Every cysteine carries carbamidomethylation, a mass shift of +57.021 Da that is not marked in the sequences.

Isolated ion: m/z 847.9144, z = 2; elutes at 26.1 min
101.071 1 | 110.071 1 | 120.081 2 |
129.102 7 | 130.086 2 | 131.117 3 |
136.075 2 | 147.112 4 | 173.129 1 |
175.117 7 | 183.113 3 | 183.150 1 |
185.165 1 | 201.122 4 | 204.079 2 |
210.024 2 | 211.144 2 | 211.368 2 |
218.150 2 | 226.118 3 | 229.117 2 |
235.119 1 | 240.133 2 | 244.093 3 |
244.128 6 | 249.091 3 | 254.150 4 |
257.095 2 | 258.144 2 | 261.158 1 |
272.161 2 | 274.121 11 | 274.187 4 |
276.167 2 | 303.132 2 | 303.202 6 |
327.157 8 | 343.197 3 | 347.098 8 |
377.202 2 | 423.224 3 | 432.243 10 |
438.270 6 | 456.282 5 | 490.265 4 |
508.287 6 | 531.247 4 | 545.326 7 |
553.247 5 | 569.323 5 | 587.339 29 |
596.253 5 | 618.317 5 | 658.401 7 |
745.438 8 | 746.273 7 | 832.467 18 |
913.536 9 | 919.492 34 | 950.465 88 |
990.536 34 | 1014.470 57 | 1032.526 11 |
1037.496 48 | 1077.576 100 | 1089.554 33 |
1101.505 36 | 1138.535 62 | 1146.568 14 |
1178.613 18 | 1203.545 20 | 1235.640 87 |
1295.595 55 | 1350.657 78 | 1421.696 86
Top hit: ICADGTSASSSLLEGVK
Conf.: 99%
Mods: only the fixed ones
Chemical formula: C69H119N19O28S
Calculated mass: 1693.8193 Da
Precursor mass error: -3.0 ppm
Bond coverage: 14 of 16
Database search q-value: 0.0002
Order taken from the database: I1-C2, G15-V16
Fragment annotation: 147.112 is y1; 303.202 is y3; 432.243 is y4; 545.326 is y5; 658.401 is y6; 745.438 is y7; 832.467 is y8; 919.492 is y9; 990.536 is y10; 1077.576 is y11; 1178.613 is y12; 1235.640 is y13; 618.317 is y13^2; 1350.657 is y14; 1421.696 is y15; 274.121 is b2; 129.102 is y1-H2O; 130.086 is y1-NH3; 173.129 is int(SL-CO); 183.113 is int(SL-H2O); 201.122 is int(SL); 347.098 is int(CAD)

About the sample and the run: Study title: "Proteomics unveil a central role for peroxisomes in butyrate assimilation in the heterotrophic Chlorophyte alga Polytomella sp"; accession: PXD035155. Source organism: Polytomella sp. SAG 198.80. Conditions of this sample: strain: SAG 198.80; material: cells; medium: HBP medium with butyrate (1 gC/L); time: exponential growth phase. The protease here was trypsin. Run on Q Exactive HF.